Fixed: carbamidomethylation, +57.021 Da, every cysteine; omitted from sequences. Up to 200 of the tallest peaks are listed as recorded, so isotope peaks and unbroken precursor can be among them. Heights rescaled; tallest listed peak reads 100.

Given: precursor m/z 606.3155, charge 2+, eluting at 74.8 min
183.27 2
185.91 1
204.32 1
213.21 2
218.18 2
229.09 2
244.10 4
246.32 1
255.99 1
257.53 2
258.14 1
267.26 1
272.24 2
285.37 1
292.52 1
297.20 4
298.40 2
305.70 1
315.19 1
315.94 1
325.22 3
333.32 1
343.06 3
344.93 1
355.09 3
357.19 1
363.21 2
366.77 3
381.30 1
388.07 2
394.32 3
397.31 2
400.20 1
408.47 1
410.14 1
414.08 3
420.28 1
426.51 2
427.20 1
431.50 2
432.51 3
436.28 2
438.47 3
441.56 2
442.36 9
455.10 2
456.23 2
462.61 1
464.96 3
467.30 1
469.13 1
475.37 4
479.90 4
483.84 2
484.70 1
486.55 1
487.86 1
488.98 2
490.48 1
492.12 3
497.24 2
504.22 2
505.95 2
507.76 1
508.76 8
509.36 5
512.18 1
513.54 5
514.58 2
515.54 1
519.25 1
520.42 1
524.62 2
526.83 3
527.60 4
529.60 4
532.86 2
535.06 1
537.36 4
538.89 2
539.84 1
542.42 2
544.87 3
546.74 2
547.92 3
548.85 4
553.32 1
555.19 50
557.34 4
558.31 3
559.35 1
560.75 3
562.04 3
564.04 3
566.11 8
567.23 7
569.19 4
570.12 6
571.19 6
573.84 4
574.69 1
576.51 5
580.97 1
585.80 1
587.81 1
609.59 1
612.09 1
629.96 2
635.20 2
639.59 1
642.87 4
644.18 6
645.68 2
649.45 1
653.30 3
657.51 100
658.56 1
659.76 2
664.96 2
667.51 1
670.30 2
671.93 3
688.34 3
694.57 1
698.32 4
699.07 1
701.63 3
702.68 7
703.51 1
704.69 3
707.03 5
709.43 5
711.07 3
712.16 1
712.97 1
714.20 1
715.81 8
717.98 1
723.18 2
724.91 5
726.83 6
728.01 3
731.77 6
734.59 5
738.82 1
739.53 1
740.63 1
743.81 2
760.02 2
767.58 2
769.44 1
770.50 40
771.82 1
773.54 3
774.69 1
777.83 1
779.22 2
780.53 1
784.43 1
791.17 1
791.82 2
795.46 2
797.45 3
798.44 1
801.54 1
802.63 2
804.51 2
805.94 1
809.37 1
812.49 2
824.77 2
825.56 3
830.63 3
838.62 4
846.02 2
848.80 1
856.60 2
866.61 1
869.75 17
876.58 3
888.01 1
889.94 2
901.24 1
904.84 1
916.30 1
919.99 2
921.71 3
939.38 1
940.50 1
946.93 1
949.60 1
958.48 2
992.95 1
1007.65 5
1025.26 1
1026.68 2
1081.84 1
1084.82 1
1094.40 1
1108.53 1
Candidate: GGEVVIPCQPR (99%)
Error: +3.0 ppm
Matched intensity: 35%
Backbone bonds with an ion: 5 of 10
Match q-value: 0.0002
Source protein: Contactin-2 (CNTN2, E1BPC9)
Residues whose order the peaks leave open: G1-E3, P7-Q9, P10-R11
Peak labels: 244.10 is b3, 272.24 is y2, 325.22 is b4-18, 442.36 is b5, 537.36 is b6-18, 555.19 is b6, 657.51 is y5, 658.56 is y5+i, 770.50 is y6, 869.75 is y7

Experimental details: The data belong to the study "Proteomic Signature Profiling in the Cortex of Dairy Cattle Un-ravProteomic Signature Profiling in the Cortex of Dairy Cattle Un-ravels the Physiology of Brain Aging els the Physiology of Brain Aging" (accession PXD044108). The sample originates from Bos taurus. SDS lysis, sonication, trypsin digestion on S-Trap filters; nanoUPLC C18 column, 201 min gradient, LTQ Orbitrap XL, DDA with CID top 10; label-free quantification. Sample conditions: material: brain cortex; health: healthy; treatment: adult (7-12 years). Digestion protease: trypsin. The peptide ions were fragmented by CID. MS2 resolution: low (0.5 m/z tolerance).